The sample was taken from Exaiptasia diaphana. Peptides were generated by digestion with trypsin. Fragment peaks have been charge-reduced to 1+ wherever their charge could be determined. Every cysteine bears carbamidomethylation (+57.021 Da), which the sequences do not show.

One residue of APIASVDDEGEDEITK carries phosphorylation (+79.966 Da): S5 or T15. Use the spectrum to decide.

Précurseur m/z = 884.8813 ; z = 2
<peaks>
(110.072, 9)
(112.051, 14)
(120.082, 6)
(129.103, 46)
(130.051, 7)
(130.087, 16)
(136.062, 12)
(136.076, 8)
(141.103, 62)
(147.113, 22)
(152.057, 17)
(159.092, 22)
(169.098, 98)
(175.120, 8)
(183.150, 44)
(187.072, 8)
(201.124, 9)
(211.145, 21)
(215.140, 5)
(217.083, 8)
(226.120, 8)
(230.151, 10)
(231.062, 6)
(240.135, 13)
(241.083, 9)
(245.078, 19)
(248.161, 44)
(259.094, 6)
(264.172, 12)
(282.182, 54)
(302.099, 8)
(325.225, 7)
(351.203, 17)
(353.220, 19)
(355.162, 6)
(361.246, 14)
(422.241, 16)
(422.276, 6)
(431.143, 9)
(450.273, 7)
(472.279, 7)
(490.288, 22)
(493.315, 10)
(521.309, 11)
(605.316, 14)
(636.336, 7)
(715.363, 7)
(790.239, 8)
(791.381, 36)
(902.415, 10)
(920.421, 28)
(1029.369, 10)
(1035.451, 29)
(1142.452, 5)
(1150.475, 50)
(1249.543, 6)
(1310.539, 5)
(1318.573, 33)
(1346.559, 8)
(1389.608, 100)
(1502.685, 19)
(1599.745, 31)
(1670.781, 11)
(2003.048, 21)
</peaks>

For y2 at 248.161, y7 at 791.381 and y10 at 1150.475, S5 gives a match and placement on T15 gives none. APIAS(ph)VDDEGEDEITK, with S5 as the site.

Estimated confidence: almost certain
Ion assignments:
129.103 → y1-H2O
130.087 → y1-NH3
141.103 → a2
147.113 → y1
169.098 → b2
183.150 → int(PI-CO)
187.072 → int(EG)
211.145 → int(PI)
215.140 → int(IT)
217.083 → int(DE-CO)
230.151 → y2-H2O
231.062 → int(DD)
245.078 → int(DE)
248.161 → y2
264.172 → b3-H2O
282.182 → b3
302.099 → int(DEG)
325.225 → a4
353.220 → b4
361.246 → y3
422.241 → b5-H3PO4
431.143 → int(DEGE)
472.279 → y4-H2O
490.288 → y4
521.309 → b6-H3PO4
605.316 → y5
636.336 → b7-H3PO4
791.381 → y7
902.415 → y8-H2O
920.421 → y8
1035.451 → y9
1150.475 → y10
1249.543 → y11
1310.539 → b13-H3PO4
1318.573 → y12-H3PO4
1389.608 → y13-H3PO4
1502.685 → y14-H3PO4
1599.745 → y15-H3PO4